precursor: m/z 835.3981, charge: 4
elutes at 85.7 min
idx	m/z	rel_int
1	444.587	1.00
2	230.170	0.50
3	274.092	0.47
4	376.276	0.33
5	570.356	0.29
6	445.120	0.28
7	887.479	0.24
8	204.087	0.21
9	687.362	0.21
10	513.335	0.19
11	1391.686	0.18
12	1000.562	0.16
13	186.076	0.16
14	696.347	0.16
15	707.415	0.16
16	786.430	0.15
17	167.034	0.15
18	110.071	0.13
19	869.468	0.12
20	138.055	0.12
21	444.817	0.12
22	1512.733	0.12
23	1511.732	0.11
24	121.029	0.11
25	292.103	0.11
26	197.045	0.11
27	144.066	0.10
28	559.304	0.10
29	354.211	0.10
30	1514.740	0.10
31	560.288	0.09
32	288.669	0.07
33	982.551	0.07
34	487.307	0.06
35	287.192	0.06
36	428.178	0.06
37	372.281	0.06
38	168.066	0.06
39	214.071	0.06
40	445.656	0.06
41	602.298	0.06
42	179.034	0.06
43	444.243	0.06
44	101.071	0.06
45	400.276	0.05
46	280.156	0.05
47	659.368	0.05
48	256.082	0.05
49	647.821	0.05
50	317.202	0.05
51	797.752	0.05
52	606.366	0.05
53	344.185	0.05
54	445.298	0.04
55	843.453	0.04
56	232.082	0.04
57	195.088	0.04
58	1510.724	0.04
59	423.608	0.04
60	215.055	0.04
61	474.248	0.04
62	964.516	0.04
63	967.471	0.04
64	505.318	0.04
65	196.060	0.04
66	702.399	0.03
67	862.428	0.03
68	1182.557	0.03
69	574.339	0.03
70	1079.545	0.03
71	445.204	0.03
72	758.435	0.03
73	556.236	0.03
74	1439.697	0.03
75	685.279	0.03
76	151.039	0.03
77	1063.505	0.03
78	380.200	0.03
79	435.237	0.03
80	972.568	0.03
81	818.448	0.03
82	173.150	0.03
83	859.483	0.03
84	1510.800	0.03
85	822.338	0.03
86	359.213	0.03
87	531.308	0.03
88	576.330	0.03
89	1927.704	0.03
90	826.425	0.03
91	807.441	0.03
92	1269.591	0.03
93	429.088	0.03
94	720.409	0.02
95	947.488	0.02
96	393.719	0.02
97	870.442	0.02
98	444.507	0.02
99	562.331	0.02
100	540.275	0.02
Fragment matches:
y1: 376.276
y2: 513.335
y3: 570.356
y4: 707.415
y4(2+): 354.211
y6: 964.516
y7: 1079.545
y7(2+): 540.275
y9(2+): 647.821
y10: 1391.686
y10(2+): 696.347
b1: 317.202
b3: 559.304
b4: 687.362
b5: 786.430
b6: 887.479
b7: 1000.562
y5-H2O: 818.448
y6-NH3: 947.488
y6-NH3(2+): 474.248
b6-H2O: 869.468
b7-H2O: 982.551
a3: 531.308
a4: 659.368
a5: 758.435
a6: 859.483
a7: 972.568
HexNAc fragment: 138.055
HexNAc fragment: 144.066
HexNAc-2H2O: 168.066
HexNAc-H2O: 186.076
HexNAc: 204.087
NeuAc-H2O: 274.092
NeuAc: 292.103
Y0(3+): 797.752
int. HG: 195.088
int. PSQD: 428.178
int. PSQDQ: 556.236
int. PSQDQE: 685.279
imm. Q: 101.071
imm. H: 110.071
intact tag: 230.170
Match: (tmt)-SQNQVTIPSQDQEHGHK(tmt) with O-linked sugar of composition HexNAc1Hex1NeuAc2 (+947.323 Da); the site is not settled - high
Neutral mass: 3337.563 Da

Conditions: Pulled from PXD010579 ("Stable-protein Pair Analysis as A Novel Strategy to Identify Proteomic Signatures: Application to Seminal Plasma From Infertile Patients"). Origin (species): Homo sapiens. Sample conditions: material: seminal plasma. Protein cleavage by trypsin. Instrument: LTQ Orbitrap Velos, HCD.